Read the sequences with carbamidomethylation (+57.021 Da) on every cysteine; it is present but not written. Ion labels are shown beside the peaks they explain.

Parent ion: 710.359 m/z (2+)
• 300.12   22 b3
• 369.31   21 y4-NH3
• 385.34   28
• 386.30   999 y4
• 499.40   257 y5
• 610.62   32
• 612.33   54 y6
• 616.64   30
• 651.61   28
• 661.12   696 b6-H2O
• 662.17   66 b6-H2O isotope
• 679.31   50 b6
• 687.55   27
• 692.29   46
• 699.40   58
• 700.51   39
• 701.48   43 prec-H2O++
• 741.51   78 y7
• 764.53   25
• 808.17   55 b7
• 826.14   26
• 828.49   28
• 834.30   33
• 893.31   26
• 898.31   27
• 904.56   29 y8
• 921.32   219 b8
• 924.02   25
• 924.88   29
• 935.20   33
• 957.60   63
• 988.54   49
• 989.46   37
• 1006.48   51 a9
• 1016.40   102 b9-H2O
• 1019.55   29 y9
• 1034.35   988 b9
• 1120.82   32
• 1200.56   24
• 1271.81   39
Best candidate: AEVTDYELIPGGR
P(correct): 99%
PTMs: none; Molecular formula: C62H98N16O22; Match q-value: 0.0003; Measured neutral mass: 1418.703 Da; Stretches of unproven order: A1-V3, P10-R13

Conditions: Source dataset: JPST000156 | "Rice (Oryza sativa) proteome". The material is from Oryza sativa. Experimental condition: material: undifferentiated cultured cells; extract: tryptic digest. Protease used: trypsin. Spectra were acquired on LTQ Orbitrap. Expect fragment mass errors of up to 0.5 m/z.